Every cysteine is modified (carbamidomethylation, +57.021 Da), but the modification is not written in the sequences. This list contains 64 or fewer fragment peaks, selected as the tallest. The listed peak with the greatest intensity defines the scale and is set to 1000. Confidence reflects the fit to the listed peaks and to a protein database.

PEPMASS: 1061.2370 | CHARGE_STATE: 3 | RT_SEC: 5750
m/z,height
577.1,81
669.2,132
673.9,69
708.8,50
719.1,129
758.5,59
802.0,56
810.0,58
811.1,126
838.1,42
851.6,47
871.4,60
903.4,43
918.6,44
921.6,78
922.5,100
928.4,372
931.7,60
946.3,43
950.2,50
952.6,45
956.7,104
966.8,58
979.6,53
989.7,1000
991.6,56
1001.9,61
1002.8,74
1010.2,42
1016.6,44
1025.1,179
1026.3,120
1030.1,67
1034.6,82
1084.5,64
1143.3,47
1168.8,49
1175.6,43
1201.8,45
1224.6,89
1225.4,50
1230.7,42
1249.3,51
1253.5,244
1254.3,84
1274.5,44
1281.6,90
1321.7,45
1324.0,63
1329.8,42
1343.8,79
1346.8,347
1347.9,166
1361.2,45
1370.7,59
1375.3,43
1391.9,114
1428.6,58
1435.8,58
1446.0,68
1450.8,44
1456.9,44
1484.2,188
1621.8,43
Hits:
- TLPSPPPEEAHLPLAGQ[Deamidated]VPSQLYAASLLQR, 0.50
- none of these, 0.50
Peak assignments:
  758.5 y7
  921.6 y8
  1034.6 y9
  1346.8 y12
  1446.0 y13
  1343.8 y25(2+)
  1435.8 y27(2+)
  1484.2 y28(2+)
  989.7 y28(3+)
  918.6 b18(2+)
  1329.8 y12-17
  1347.9 y12+i

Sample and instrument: The study's record names Mus musculus and Rattus norvegicus. Conditions of this sample: material: brain membrane fraction; treatment: affinity purification with anti-RTN4R; method: Orbitrap Elite, CID top10. Peptides were generated by digestion with trypsin. Fragment m/z values are accurate only to about 0.5.